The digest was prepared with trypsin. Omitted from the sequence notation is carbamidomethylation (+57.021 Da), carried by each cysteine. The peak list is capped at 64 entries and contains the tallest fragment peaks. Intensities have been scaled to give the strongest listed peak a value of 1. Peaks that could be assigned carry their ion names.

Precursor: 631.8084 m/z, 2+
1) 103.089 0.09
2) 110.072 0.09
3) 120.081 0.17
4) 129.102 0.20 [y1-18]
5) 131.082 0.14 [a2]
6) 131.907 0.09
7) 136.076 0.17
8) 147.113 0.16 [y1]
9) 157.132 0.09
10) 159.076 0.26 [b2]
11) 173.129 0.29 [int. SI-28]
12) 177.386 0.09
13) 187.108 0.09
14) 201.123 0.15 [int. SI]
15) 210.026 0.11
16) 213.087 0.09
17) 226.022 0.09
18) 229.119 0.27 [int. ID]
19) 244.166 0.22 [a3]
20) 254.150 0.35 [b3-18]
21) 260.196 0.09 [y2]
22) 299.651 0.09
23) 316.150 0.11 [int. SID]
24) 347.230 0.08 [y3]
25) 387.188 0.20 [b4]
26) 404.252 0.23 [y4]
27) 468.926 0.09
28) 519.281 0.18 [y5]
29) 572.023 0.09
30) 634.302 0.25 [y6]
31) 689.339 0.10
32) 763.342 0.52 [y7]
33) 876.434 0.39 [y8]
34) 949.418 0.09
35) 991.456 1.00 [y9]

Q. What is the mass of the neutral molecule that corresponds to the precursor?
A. (m/z − 1.00728) × 2 = 1261.602 Da.

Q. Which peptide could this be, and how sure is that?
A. ASIDIEDDGSIK (99%)